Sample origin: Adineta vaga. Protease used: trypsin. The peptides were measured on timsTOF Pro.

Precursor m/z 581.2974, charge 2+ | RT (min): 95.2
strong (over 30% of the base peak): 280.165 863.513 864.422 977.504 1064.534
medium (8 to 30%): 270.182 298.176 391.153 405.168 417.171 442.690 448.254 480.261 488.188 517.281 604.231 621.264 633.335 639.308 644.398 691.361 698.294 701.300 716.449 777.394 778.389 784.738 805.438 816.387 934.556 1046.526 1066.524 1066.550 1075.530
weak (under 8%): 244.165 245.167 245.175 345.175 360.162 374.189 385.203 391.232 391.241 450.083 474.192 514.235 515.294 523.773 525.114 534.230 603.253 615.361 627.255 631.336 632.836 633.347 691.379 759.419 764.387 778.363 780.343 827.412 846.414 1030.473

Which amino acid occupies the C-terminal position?
Lysine, K.

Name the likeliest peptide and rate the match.
PSISSGNAGFPK
Confidence: confident, 99%

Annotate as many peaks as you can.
{"y2": 244.165, "a3": 270.182, "b3-H2O": 280.165, "b3": 298.176, "internal ISSG": 345.175, "b4": 385.203, "y3": 391.232, "y4": 448.254, "y11-H2O²⁺": 523.773, "y6": 633.335, "y8": 777.394, "y9-H2O": 846.414, "y9": 864.422, "y10": 977.504, "y11-H2O": 1046.526, "y11": 1064.534}

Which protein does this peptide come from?
Histone H2A (XAT740_LOCUS24389, A0A814X9A7, Adineta ricciae), residues 313 to 324 (shared; other genes: 9).

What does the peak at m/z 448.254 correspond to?
At m/z 448.254: y4, corresponding to the last 4 residues (GFPK), charge 1+.

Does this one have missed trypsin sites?
No missed cleavages.